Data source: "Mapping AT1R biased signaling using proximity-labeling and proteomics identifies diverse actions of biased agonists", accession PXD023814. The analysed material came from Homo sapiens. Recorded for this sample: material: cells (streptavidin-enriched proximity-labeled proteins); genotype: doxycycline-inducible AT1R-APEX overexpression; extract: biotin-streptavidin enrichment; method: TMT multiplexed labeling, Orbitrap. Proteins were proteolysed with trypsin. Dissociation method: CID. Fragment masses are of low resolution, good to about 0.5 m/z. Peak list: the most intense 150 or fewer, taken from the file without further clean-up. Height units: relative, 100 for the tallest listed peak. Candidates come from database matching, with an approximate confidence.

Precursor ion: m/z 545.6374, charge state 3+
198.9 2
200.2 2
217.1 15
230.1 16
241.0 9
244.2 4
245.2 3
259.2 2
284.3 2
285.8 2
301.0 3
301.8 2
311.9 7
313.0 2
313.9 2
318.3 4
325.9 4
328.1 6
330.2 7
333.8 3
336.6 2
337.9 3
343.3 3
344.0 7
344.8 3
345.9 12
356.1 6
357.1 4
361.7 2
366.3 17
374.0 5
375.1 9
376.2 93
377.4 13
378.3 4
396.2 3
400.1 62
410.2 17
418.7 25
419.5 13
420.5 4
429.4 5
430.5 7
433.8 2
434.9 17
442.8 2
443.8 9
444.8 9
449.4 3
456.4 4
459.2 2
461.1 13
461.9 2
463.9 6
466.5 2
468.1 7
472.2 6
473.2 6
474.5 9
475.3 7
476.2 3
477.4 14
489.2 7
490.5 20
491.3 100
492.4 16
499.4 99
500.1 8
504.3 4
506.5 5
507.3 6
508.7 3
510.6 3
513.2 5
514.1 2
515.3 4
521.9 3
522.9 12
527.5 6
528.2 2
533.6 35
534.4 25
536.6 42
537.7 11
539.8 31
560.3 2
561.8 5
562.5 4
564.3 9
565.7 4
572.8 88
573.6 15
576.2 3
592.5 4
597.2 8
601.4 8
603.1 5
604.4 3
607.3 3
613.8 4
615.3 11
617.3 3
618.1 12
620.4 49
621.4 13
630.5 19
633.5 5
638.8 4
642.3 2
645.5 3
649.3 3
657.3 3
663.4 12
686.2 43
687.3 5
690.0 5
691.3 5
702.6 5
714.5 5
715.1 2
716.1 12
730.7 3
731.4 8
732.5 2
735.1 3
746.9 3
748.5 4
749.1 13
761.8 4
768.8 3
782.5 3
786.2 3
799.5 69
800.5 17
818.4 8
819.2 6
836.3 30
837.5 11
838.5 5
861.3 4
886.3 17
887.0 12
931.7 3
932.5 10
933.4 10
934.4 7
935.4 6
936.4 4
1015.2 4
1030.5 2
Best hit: [+229.1629]-GITNALSEEDK[+229.1629]
Chance of being right: 99%
PTMs: a TMT 6/10/11-plex tag on the N-terminus and a TMT 6/10/11-plex tag on K11 | Theoretical neutral mass: 1633.8929 Da | Error: -1.5 ppm | Bonds covered: 7 of 10 | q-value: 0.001 | Protein: Bifunctional glutamate/proline--tRNA ligase (EPRS1, P07814) | Protein positions: 1310-1320 | Measured neutral mass: 1633.890 Da | Termini: one end was not made by the enzyme
What each peak is: 375.1 = y4^2+; 376.2 = y1; 377.4 = y1 isotope; 400.1 = b2 or b6^2+; 418.7 = y5^2+; 443.8 = b7^2+; 491.3 = y2; 492.4 = y2 isotope; 499.4 = b8-18^2+; 539.8 = precursor-18^3+; 572.8 = b9^2+; 597.2 = b4-18; 615.3 = b4; 620.4 = y3; 621.4 = y3 isotope; 630.5 = b10^2+; 686.2 = b5; 687.3 = b5 isotope; 749.1 = y4; 799.5 = b6; 800.5 = b6 isotope; 836.3 = y5; 837.5 = y5 isotope; 886.3 = b7